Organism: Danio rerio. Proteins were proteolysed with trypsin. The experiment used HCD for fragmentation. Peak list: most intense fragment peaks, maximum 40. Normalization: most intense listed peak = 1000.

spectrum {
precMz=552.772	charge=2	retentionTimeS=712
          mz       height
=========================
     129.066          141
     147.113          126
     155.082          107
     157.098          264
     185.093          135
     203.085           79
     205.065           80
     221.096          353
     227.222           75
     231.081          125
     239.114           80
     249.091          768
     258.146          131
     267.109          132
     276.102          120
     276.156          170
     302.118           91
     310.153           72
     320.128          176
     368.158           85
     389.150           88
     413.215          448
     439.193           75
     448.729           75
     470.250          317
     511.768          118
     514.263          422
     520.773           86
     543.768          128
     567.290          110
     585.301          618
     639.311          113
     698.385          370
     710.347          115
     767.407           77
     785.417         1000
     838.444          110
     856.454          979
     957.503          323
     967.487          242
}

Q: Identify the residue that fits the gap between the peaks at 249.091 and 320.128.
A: The gap is 71.037, which matches alanine (A), residue mass 71.037.

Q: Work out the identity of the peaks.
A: 147.113: y1; 276.156: y2; 413.215: y3; 514.263: y4; 585.301: y5; 698.385: y6; 785.417: y7; 856.454: y8; 957.503: y9; 249.091: b2; 320.128: b3; 258.146: y2-H2O; 567.290: y5-H2O; 767.407: y7-H2O; 838.444: y8-H2O; 470.250: y9-H2O^2; 185.093: b2-CH4SO; 231.081: b2-H2O; 302.118: b3-H2O; 389.150: b4-H2O; 221.096: a2; 520.773: precursor-CH4SO^2; 543.768: precursor-H2O^2; 239.114: int TH; 267.109: int HE; 310.153: int ATH; 368.158: int THE; 439.193: int ATHE

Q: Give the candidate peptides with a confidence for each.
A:
#1 M(ox)TASLATHEK - 99%

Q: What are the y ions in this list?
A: y1, y2, y3, y4, y5, y6, y7, y8 and y9.

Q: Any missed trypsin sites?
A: No.